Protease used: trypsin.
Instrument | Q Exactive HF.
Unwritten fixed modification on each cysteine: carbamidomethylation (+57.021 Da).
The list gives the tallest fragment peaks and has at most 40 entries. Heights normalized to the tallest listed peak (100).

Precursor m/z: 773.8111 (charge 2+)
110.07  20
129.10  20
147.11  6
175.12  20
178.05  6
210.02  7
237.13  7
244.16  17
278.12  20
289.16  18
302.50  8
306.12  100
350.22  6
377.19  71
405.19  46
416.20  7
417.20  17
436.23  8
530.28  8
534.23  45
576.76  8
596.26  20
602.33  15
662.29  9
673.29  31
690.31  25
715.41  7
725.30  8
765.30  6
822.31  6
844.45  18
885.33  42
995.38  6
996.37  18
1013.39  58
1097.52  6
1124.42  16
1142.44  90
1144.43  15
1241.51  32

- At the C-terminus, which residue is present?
  Arginine, i.e. R.

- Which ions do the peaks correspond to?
  110.07  immonium H
175.12  y1+
237.13  int HV
278.12  a3+
289.16  y3+
306.12  b3+
377.19  a4+
405.19  b4+
436.23  y4+
534.23  b5+
596.26  y5+
662.29  b6+
725.30  y6+
765.30  parent-NH3++
885.33  y7+
995.38  y8-H2O+
996.37  y8-NH3+
1013.39  y8+
1124.42  y9-H2O+
1142.44  y9+
1241.51  y10+

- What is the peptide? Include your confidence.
    [-17.0265]-QGHVEQCECFGGR - confident

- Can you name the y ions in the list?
  y1, y3, y4, y5, y6, y7, y8, y9 and y10.

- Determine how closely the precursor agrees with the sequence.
  Calculated m/z: 773.8117; error: -0.8 ppm.

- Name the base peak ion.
  It is b3+ at m/z 306.12: the first 3 residues (QGH), charge 1+.

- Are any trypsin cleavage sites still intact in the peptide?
  None were missed.